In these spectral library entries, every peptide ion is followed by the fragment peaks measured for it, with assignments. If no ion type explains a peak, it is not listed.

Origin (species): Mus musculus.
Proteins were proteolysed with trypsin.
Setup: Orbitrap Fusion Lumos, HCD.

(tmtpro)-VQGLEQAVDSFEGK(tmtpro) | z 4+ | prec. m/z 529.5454
<peaks>
1. 101.071: 4.7 imm(Q)
2. 102.055: 19.3 imm(E)
3. 120.081: 57.0 imm(F)
4. 143.118: 5.1 internal GL-CO
5. 171.113: 6.1 internal GL
6. 200.103: 4.3 internal QA
7. 203.067: 5.2 internal DS
8. 215.103: 4.9 internal VD
9. 226.164: 18.8 y1^2+
10. 240.098: 12.9 internal EQ-H2O
11. 243.133: 3.8 internal LE
12. 254.674: 5.4 y2^2+
13. 258.109: 10.2 internal EQ
14. 299.171: 4.1 internal QGL
15. 300.156: 4.2 internal GLE
16. 305.215: 23.3 tag ion
17. 310.191: 6.5 y3-H2O^2+
18. 376.288: 6.0 a1
19. 404.284: 23.1 b1
20. 451.321: 21.9 y1
21. 508.342: 100.0 y2
22. 532.341: 18.1 b2
23. 589.364: 86.5 b3
24. 619.375: 15.9 y3-H2O
25. 637.385: 30.6 y3
26. 674.452: 8.3 a4
27. 702.447: 38.2 b4
28. 831.493: 23.5 b5
29. 871.485: 6.6 y5
30. 959.552: 14.5 b6
31. 986.514: 6.7 y6
32. 1030.587: 8.0 b7
</peaks>
Chance of being right: 99%

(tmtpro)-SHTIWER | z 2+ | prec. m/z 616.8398
<peaks>
1. 110.071: 11.0 imm(H)
2. 112.087: 8.0 imm(R-NH3)
3. 158.092: 6.1 y1-NH3
4. 159.091: 12.4 imm(W)
5. 175.119: 100.0 y1
6. 287.135: 8.3 y2-NH3
7. 304.161: 8.5 y2
8. 305.214: 9.9 tag ion
9. 372.222: 9.1 b4^2+
10. 392.247: 20.9 b1
11. 473.214: 17.9 y3-NH3
12. 490.241: 8.4 y3
13. 529.307: 12.9 b2
14. 529.783: 16.0 b6^2+
15. 603.325: 17.0 y4
16. 607.833: 15.8 prec-H2O^2+
17. 608.326: 6.6 prec-NH3^2+
18. 612.344: 12.8 b3-H2O
19. 630.354: 28.1 b3
20. 704.369: 8.8 y5
21. 715.444: 7.4 a4
22. 725.426: 8.8 b4-H2O
23. 743.441: 36.2 b4
24. 841.431: 18.4 y6
</peaks>
Chance of being right: 99%

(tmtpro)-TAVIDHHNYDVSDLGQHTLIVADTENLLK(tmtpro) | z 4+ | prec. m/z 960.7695
<peaks>
1. 110.071: 99.5 imm(H)
2. 136.076: 4.0 imm(Y)
3. 229.120: 4.7 internal ID
4. 239.114: 12.2 internal HT
5. 275.125: 7.6 internal HH
6. 305.215: 14.7 tag ion
7. 352.196: 4.7 internal HTL
8. 406.263: 5.6 b1
9. 451.320: 100.0 y1
10. 471.273: 17.2 b6^2+
11. 477.301: 9.0 b2
12. 539.803: 22.2 b7^2+
13. 548.375: 7.9 a3
14. 564.405: 71.9 y2
15. 576.369: 22.8 b3
16. 591.295: 8.1 b13^3+
17. 596.824: 31.5 b8^2+
18. 677.489: 25.9 y3
19. 678.357: 9.6 b9^2+
20. 689.451: 14.2 b4
21. 726.863: 8.1 b10-H2O^2+
22. 735.869: 25.5 b10^2+
23. 736.372: 36.1 b17^3+
24. 770.049: 20.4 b18^3+
25. 770.382: 41.1 b18^3+ iso1
26. 785.400: 6.3 b11^2+
27. 791.531: 27.1 y4
28. 804.479: 98.3 b5
29. 828.915: 6.8 b12^2+
30. 845.437: 6.8 b20^3+
31. 845.773: 11.7 b20^3+ iso1
32. 877.429: 9.9 b13-H2O^2+
33. 886.431: 31.2 b13^2+
34. 886.938: 36.9 b13^2+ iso1
35. 913.539: 10.4 a6
36. 920.574: 6.9 y5
37. 941.542: 34.3 b6
38. 971.488: 13.6 b15^2+
39. 1021.625: 13.1 y6
40. 1027.012: 7.5 b16-NH3^2+
41. 1035.518: 27.7 b16^2+
42. 1036.016: 39.6 b16^2+ iso1
43. 1136.649: 17.5 y7
44. 1207.691: 27.1 y8
45. 1306.749: 13.7 y9
</peaks>
Chance of being right: 99%